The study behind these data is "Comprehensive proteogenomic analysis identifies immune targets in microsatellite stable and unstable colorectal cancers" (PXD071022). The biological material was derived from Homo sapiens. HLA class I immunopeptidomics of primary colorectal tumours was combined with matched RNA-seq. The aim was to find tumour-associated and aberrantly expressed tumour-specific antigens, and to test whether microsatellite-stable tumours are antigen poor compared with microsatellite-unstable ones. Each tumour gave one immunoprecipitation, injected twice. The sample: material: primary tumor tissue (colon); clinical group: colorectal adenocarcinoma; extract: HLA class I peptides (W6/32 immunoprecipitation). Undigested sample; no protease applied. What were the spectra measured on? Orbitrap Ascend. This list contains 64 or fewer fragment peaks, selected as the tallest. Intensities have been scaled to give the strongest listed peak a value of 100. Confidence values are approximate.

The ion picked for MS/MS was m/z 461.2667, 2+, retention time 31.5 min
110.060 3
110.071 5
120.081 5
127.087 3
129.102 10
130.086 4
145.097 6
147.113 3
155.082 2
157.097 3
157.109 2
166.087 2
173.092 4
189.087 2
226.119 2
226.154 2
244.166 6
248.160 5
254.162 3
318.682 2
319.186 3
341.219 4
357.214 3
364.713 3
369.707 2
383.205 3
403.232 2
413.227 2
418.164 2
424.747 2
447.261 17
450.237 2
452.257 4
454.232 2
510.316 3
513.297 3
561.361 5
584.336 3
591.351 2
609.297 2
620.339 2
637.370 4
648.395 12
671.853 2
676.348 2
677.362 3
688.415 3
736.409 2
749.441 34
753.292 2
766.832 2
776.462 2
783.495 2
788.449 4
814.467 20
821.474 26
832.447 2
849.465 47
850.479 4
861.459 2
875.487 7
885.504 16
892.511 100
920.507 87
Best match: ATTSSLITK
Confidence: 0.99
Modified residues: none
Chemical formula: C39H72N10O15
Monoisotopic mass: 920.5179 Da
Error: +1.1 ppm
Matched intensity: 17%
Bond coverage: 5 of 8
Source protein: Mucin-3B (MUC3B, Q9H195)
Neutral mass: 920.519 Da
Explained peaks:
m/z 129.102: y1-18
m/z 130.086: y1-17
m/z 145.097: a2
m/z 147.113: y1
m/z 155.082: b2-18
m/z 173.092: b2
m/z 248.160: y2
m/z 452.257: parent-18^2
m/z 561.361: y5
m/z 648.395: y6
m/z 749.441: y7